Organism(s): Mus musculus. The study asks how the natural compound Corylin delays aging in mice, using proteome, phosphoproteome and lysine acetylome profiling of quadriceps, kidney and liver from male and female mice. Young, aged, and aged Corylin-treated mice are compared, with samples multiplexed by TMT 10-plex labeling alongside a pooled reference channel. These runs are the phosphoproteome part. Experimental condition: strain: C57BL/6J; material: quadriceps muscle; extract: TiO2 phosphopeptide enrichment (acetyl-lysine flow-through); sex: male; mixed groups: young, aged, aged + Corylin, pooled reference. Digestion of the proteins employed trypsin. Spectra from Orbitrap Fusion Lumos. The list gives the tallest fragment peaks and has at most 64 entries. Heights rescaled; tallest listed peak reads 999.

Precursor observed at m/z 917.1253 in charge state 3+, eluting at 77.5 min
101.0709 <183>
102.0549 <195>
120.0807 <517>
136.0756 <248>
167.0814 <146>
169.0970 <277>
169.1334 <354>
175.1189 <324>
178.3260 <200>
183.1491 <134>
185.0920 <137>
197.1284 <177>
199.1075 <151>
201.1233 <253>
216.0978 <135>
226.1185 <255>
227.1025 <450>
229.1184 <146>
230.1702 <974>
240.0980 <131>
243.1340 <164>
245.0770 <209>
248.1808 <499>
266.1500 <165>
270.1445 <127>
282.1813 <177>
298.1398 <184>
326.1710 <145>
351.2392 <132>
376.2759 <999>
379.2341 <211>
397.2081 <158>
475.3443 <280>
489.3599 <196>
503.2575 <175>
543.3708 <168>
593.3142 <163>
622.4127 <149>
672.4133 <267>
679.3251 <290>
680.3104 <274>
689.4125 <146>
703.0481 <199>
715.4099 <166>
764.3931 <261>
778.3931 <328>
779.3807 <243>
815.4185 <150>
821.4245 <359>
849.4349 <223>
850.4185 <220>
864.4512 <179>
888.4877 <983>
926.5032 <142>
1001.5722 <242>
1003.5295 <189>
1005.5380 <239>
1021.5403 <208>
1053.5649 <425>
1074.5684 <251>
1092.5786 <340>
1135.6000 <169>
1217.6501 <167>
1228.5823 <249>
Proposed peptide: (+229.16)-K(+72.02)LETDISQIQGEM(+15.99)EDIVQEAR
Confidence: possible, 40%
Other possibilities: nothing close
Precursor neutral mass: 2748.354 Da
Fragment matches:
  175.1189 y1
  503.2575 y4
  715.4099 y6
  543.3708 b2
  672.4133 b3
  888.4877 b5
  1001.5722 b6
  1228.5823 y11-CH4SO
  101.0709 immonium Q
  102.0549 immonium E
  230.1702 tag ion